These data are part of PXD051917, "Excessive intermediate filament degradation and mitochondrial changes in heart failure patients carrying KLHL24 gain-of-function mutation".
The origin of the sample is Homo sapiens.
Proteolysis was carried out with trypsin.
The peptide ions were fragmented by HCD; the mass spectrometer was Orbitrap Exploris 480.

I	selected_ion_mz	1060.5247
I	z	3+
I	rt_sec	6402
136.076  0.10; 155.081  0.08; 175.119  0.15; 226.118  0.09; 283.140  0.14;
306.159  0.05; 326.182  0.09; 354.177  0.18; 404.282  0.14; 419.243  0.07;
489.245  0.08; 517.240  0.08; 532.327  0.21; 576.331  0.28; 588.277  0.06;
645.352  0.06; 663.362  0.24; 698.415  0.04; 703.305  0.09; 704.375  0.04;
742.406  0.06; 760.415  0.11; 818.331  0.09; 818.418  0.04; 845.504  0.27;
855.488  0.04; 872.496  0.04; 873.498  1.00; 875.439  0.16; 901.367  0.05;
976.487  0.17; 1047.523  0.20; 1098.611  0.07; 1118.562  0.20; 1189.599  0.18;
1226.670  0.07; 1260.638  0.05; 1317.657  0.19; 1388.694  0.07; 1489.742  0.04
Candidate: (+304.21)-VGDSPIPGAGAYADDTAGAAAATGNGDILMR
Certainty: 99%
Modifications: a TMTpro tag on the N-terminus | Molecular formula: C128[13C]7H216N36[15N]2O48S | Calculated monoisotopic mass: 3178.5525 Da | Explained intensity: 90% | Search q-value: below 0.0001 | Precursor neutral mass: 3178.552 Da | Residues the ladder does not order: G2-D3, P7-A9, G10-A11, Y12-D15, G26-D27
Explained peaks: 175.119 is y1 | 306.159 is y2 | 419.243 is y3 | 532.327 is y4 | 704.375 is y6 | 818.418 is y7 | 875.439 is y8 | 976.487 is y9 | 1047.523 is y10 | 1118.562 is y11 | 1189.599 is y12 | 1260.638 is y13 | 1317.657 is y14 | 1388.694 is y15 | 1489.742 is y16 | 404.282 is b1 | 576.331 is b3 | 663.362 is b4 | 760.415 is b5 | 873.498 is b6 | 1098.611 is b9 | 1226.670 is b11 | 645.352 is b4-H2O | 742.406 is b5-H2O | 855.488 is b6-H2O | 845.504 is a6 | 155.081 is int(PG) | 226.118 is int(PGA) | 283.140 is int(PGAG) | 354.177 is int(PGAGA) | 517.240 is int(PGAGAY) | 136.076 is Imm-Y